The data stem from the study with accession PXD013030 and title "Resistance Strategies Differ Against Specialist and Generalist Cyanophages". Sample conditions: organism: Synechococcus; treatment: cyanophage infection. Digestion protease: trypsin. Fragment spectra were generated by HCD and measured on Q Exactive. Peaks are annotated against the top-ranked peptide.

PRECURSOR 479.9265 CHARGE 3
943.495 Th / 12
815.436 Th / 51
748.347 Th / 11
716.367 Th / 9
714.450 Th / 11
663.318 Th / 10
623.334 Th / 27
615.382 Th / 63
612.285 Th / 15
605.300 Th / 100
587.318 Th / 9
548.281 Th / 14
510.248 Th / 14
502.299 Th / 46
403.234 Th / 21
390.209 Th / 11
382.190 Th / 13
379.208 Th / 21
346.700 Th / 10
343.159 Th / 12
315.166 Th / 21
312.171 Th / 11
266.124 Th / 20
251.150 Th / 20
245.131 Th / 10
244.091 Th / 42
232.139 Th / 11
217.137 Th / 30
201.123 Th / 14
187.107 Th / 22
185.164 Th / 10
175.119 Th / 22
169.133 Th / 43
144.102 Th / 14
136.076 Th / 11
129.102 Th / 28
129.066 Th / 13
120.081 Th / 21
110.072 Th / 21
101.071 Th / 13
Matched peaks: 101.071 = imm(Q), 110.072 = imm(H), 175.119 = y1, 217.137 = a2, 245.131 = b2, 312.171 = b5++, 379.208 = int. IHQ, 382.190 = int. MIH, 390.209 = y3, 510.248 = int. MIHQ, 548.281 = y5, 605.300 = y6, 623.334 = b5, 815.436 = y8, 943.495 = y9
Shortlist:
#1 IMIHQPLGGTSQR (0.99)
Molecular formula: C61H104N20O18S; Mass error: +1.3 ppm; Intensity explained: 42%; Bonds covered: 7 of 12; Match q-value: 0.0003; Measured neutral mass: 1436.758 Da